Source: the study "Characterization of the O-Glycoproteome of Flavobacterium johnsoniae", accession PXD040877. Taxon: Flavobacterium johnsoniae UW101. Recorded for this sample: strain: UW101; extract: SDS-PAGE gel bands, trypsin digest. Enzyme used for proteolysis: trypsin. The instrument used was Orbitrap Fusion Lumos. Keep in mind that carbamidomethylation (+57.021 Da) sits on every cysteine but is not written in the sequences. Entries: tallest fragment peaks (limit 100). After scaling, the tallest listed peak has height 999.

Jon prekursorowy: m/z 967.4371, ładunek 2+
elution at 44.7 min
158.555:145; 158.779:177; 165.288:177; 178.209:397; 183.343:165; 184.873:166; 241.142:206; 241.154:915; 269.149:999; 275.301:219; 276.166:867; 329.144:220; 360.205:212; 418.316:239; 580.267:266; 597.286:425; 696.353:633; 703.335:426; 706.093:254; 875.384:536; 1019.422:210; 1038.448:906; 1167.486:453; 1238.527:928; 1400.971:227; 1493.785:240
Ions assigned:
* 276.166 = y2
* 703.335 = y6
* 875.384 = y8
* 1038.448 = y9
* 1167.486 = y10
* 1238.527 = y11
* 269.149 = b2
* 597.286 = b5
* 696.353 = b6
* 241.154 = a2
* 329.144 = internal-VDN
Best match: [Delta:H(2)C(2)]-ELVDNVAEYGDTNPDTR
Confidence: fairly confident, 90%
From protein: Aminopeptidase N (Fjoh_1551, A5FJN6)
Protein positions: 363-379
Organism: Flavobacterium johnsoniae
Measured neutral mass: 1932.860 Da
Residues the ladder does not order: E1-L2, V3-N5, G10-D11, T12-D15, T16-R17